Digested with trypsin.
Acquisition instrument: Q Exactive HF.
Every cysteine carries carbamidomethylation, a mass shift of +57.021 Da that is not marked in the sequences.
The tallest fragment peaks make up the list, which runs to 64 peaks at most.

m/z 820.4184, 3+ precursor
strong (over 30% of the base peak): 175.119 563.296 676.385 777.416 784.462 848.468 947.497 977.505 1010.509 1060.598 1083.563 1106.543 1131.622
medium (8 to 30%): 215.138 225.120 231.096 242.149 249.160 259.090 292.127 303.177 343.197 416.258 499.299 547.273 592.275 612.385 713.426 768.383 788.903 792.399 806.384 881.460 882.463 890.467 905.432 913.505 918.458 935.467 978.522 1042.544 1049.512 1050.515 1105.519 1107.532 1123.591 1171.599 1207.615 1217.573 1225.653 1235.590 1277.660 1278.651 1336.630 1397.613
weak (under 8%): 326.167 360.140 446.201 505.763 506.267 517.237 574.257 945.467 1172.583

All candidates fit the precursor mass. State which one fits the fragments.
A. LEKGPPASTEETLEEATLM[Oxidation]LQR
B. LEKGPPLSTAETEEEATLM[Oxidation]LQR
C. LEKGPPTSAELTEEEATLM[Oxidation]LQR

C fits best. b and y ions that find a matching peak: 13 for A, 13 for B and 16 for C.

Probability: 0.99
Matched peaks: 175.119 is y1, 303.177 is y2, 416.258 is y3, 563.296 is y4, 676.385 is y5, 777.416 is y6, 848.468 is y7, 977.505 is y8, 1106.543 is y9, 1235.590 is y10, 1336.630 is y11, 881.460 is b9, 1010.509 is b10, 505.763 is b10(2+), 1123.591 is b11, 806.384 is b15(2+), 499.299 is y4-64, 713.426 is y6-64, 784.462 is y7-64, 913.505 is y8-64, 1042.544 is y9-64, 1217.573 is y10-18, 225.120 is b2-18, 1207.615 is b12-17, 215.138 is a2, 231.096 is int. TE, 242.149 is int. LQ, 259.090 is int. EE, 360.140 is int. TEE, 506.267 is b10(2+)+i, 882.463 is b9+i
Likely interfering peptide: YGAAM[Oxidation]ALGIACAGTGLK, charge 2, m/z 820.91; its peaks: 292.127 is b3, 890.467 is y9, 935.467 is b10, 947.497 is y10, 1278.651 is y13